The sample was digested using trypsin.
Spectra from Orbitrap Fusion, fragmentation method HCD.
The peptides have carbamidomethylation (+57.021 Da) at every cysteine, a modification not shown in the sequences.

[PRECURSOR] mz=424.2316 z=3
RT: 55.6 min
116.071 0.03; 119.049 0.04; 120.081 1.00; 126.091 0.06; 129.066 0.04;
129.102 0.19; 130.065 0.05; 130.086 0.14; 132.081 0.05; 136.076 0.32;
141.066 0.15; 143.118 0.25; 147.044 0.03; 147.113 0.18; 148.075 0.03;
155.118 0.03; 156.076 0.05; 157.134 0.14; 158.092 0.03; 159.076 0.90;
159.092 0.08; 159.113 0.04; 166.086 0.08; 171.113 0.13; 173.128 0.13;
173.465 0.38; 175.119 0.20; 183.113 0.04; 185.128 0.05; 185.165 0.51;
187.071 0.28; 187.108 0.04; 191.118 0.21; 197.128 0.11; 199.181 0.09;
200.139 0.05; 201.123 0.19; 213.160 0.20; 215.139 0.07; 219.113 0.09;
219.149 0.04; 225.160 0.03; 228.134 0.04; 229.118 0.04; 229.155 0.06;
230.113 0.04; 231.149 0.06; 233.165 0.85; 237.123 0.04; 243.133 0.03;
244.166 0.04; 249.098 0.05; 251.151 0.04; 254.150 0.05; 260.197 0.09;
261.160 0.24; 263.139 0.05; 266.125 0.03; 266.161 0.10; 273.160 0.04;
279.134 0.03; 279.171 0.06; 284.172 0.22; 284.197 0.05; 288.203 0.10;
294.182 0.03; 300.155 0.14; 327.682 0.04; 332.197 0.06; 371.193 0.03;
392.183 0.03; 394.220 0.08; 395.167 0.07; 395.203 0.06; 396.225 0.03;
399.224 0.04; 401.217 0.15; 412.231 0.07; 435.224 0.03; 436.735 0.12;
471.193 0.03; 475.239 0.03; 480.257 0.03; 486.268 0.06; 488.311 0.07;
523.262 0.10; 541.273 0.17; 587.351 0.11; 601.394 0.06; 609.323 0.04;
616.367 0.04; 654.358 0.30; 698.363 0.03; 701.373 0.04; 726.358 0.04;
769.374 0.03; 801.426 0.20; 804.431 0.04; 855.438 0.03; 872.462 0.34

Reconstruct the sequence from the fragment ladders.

Converting the precursor at m/z 424.2316 (3+) to neutral mass gives 1269.673 Da.

y series, read from the C-terminus, starting from water plus a proton (19.018):
y1 147.113: +128.095 = K
y2 284.172: +137.059 = H
y3 412.231: +128.059 = Q
y4 541.273: +129.042 = E
y5 654.358: +113.085 = L/I
y6 801.426: +147.068 = F
y7 872.462: +71.036 = A
What is left from the last y ion to MH+: 398.22 = a gap, left open

Series: b; read from: N-terminus; start: a proton (1.007):
b? 187.071: +186.064 = maybe W, or A + D, or E + G; order not shown
b? 300.155: +113.084 = L/I
b? 399.224: +99.069 = V

From these steps alone: [gap 186.064]LVAFLEQHK. Any L could be I.

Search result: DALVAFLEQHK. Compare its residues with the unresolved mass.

- DA: calculated 186.064, observed 186.064
Its calculated mass is 1269.672 Da, and the precursor gives 1269.673.

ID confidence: 99%
Peak labels: y1+ (147.11), y2+ (284.17), y3+ (412.23), y4+ (541.27), y5+ (654.36), y5++ (327.68), y6+ (801.43), y6++ (401.22), y7+ (872.46), y7++ (436.74), y8++ (486.27), b2+ (187.07), b3+ (300.16), b4+ (399.22), y1-H2O+ (129.10), y1-NH3+ (130.09), y2-H2O+ (266.16), y3-H2O+ (394.22), y3-NH3+ (395.20), y4-H2O+ (523.26), y7-NH3+ (855.44), a2+ (159.08), internal ALV (284.20), internal AFL (332.20), internal LEQ (371.19), internal EQH (395.17), immonium F (120.08)